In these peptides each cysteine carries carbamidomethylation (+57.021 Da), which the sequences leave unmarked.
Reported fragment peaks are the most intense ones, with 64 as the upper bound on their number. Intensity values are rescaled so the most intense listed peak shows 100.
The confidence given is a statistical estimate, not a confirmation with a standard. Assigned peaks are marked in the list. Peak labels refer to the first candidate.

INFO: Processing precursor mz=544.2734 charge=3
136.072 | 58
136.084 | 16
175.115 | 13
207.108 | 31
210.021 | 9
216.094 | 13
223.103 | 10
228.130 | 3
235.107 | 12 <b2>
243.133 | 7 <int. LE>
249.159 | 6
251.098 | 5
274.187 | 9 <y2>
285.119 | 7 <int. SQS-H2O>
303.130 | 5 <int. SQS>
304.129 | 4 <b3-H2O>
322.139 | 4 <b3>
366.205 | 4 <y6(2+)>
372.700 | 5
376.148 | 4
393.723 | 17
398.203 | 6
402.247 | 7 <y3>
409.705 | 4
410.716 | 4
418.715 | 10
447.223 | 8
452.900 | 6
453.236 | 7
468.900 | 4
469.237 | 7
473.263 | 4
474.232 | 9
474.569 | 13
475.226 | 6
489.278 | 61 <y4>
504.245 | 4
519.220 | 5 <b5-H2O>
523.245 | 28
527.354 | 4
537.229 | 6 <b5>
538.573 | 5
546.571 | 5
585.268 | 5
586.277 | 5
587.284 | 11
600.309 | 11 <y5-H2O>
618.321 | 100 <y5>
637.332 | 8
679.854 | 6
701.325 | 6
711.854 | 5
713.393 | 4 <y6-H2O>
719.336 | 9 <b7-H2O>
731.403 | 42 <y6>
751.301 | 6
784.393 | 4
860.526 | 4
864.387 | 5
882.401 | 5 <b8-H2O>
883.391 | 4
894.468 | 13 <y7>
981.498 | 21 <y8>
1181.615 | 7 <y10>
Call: AYSQSISYLESQVR
Posterior probability: 0.99
Chemical formula: C71H111N19O25 | Calculated monoisotopic mass: 1629.7999 Da | Mass error: -0.9 ppm | Intensity explained: 47% | Backbone bonds with an ion: 11 of 13 | Protein: Phycobiliprotein ApcE (apcE, Q55544)

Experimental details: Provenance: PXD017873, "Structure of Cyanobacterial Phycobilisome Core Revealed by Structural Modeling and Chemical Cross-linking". This one is from Synechocystis sp. PCC 6803 substr. GT-S. Sample conditions: treatment: BS3 chemical cross-linking. Proteolysis: trypsin. The measurements were made on Q Exactive HF.